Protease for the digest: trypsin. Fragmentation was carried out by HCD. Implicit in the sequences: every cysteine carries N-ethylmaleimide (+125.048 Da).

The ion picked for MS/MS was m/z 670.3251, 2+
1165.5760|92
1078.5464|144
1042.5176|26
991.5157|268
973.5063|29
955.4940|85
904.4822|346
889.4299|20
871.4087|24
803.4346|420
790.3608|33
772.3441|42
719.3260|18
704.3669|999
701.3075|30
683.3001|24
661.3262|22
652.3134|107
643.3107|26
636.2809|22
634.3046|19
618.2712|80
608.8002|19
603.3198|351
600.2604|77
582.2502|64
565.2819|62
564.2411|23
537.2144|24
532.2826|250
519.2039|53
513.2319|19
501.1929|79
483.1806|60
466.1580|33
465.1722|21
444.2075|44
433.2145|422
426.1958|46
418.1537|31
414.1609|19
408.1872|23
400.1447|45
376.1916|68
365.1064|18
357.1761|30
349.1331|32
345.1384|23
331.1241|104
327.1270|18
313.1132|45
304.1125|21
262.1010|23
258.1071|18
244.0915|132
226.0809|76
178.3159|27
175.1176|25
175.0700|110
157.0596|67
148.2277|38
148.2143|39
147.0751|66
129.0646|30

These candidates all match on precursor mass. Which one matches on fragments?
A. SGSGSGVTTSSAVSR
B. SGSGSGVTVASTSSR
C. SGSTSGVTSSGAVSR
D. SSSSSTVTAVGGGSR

Answer: D (SSSSSTVTAVGGGSR).

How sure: confident, 99%
Fragment assignments: 175.12 -> y1, 376.19 -> y4, 433.21 -> y5, 532.28 -> y6, 603.32 -> y7, 704.37 -> y8, 803.43 -> y9, 904.48 -> y10, 991.52 -> y11, 1078.55 -> y12, 1165.58 -> y13, 175.07 -> b2, 262.10 -> b3, 349.13 -> b4, 537.21 -> b6, 636.28 -> b7, 973.51 -> y11-H2O, 157.06 -> b2-H2O, 244.09 -> b3-H2O, 331.12 -> b4-H2O, 418.15 -> b5-H2O, 519.20 -> b6-H2O, 618.27 -> b7-H2O, 790.36 -> b9-H2O, 889.43 -> b10-H2O, 147.08 -> a2